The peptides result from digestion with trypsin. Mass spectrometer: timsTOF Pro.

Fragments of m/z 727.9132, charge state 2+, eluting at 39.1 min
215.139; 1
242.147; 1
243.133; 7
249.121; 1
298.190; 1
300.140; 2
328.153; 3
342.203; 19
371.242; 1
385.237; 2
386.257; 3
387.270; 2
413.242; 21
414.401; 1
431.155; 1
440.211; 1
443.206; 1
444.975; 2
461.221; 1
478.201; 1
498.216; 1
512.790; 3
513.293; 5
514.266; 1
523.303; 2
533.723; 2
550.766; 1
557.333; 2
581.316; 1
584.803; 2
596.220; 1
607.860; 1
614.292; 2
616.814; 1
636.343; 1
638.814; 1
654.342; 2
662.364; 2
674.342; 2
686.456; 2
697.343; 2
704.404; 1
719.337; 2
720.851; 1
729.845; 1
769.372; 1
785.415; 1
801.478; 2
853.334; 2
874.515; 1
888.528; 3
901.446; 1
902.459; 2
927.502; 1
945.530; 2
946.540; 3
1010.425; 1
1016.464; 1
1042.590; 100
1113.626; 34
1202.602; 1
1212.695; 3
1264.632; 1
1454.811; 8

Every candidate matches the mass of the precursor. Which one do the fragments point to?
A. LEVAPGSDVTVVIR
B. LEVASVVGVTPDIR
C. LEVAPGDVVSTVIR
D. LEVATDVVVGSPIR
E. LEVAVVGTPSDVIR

Answer: A (LEVAPGSDVTVVIR).

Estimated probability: 99%
Peak identities: y10 = 1042.590, y11 = 1113.626, b4 = 413.242, b3 = 342.203, p = 1454.811, b2 = 243.133, y10-NH3++ = 513.293, y12 = 1212.695, y8 = 888.528, y10-H2O++ = 512.790, y3 = 387.270, y9 = 945.530, b7 = 654.342, y6 = 686.456, y13-H2O++ = 662.364, y7 = 801.478, a2 = 215.139, b7-H2O = 636.343, b8 = 769.372